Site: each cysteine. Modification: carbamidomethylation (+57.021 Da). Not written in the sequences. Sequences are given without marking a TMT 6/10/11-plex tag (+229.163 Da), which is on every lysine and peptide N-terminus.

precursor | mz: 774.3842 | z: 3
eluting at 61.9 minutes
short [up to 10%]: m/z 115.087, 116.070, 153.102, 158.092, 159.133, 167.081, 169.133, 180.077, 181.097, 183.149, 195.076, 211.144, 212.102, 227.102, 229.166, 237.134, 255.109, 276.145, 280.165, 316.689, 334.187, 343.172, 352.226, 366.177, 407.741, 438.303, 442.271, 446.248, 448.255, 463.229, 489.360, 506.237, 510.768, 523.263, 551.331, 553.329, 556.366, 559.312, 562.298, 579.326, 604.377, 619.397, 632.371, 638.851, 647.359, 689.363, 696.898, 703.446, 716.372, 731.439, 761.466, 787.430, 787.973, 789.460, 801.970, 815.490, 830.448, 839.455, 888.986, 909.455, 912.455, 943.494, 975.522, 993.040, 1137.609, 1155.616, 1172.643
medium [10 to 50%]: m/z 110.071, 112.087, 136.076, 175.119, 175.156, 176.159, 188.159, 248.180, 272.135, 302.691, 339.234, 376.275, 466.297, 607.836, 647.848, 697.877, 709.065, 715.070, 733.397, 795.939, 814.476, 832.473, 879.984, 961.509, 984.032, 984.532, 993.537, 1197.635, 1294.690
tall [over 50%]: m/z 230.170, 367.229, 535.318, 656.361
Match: HVS[+79.9663]PVT[+79.9663]PPREVPIYANR, 99%
Modified residues: phosphorylation on S3 and phosphorylation on T6; Formula: C95[13C]4H160N27[15N]O32P2; Calculated monoisotopic mass: 2320.1333 Da; Bond coverage: 10 of 16; From protein: Disintegrin and metalloproteinase domain-containing protein 9 (ADAM9, Q13443); Observed mass: 2320.131 Da
Peaks accounted for: cleaved tag at 230.170, y11 2+ at 656.361, b3-H3PO4 at 535.318, b1 at 367.229, y6 at 733.397, y1 at 175.119, imm Y at 136.076, y11-NH3 2+ at 647.848, y10-NH3 at 1197.635, y14-H3PO4 2+ at 795.939, y7 at 832.473, a1 at 339.234, b2 at 466.297, imm H at 110.071, y8 at 961.509, y12-H3PO4 2+ at 697.877, y10 2+ at 607.836, y2-NH3 at 272.135, y11-NH3 at 1294.690, imm R-NH3 at 112.087, y1-NH3 at 158.092, PI-CO internal at 183.149, y6-NH3 at 716.372, y11-H2O 2+ at 647.359, PI internal at 211.144, b5-H3PO4 at 731.439, y4 at 523.263, y9 2+ at 559.312, y8-H2O at 943.494, b4-H3PO4 2+ at 316.689, y4-NH3 at 506.237, b4-H3PO4 at 632.371, a2 at 438.303, PPREV internal at 579.326, b6-H3PO4 at 912.455, y3-NH3 at 343.172

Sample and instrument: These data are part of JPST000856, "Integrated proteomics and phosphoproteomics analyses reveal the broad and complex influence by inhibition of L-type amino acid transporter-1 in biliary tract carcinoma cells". The analysed material came from Homo sapiens. Sample conditions: strain: KKU-213; material: biliary tract cancer cells; extract: IMAC phosphopeptide enrichment. Protease used: trypsin. Acquired on Q Exactive.